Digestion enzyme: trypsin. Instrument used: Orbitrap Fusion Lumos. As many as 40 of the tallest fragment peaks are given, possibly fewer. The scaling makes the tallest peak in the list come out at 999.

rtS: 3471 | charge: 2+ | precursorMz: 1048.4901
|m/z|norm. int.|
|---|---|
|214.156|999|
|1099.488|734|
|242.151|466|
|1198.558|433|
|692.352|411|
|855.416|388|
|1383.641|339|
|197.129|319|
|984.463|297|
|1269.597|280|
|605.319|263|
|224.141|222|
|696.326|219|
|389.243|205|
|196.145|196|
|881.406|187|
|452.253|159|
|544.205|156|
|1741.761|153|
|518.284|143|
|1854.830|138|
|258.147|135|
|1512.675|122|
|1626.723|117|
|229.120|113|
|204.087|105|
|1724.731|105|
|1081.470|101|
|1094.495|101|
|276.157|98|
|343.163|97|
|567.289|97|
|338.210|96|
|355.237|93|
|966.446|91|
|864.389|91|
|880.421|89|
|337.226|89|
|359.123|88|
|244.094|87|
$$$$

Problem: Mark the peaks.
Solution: 276.16 (y2 +EK), 389.24 (y3 +L), 518.28 (y4 +E), 605.32 (y5 +S), 692.35 (y6 +S), 855.42 (y7 +Y), 984.46 (y8 +E), 1099.49 (y9 +D), 1198.56 (y10 +V), 1269.60 (y11 +A), 1383.64 (y12 +N), 1512.68 (y13 +E), 1626.72 (y14 +N), 1741.76 (y15 +D), 1854.83 (y16 +I), 242.15 (b2 +QI), 355.24 (b3 +I), 258.15 (y2-18), 966.45 (y8-18), 1081.47 (y9-18), 1724.73 (y15-17), 224.14 (b2-18), 337.23 (b3-18), 338.21 (b3-17), 452.25 (b4-18), 567.29 (b5-17), 696.33 (b6-17), 880.42 (b8-18), 881.41 (b8-17), 214.16 (a2), 229.12 (internal-ID), 244.09 (internal-NE), 343.16 (internal-IDN), 359.12 (internal-DNE)

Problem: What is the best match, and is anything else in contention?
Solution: QIIDNENAVDEYSSELEK
Posterior probability: 99%
Not ruled out: none close

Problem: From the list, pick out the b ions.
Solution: b2 and b3.

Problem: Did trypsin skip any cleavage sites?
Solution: It has none.

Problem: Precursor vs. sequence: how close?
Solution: A theoretical m/z of 1048.4869 puts the error at +3.0 ppm.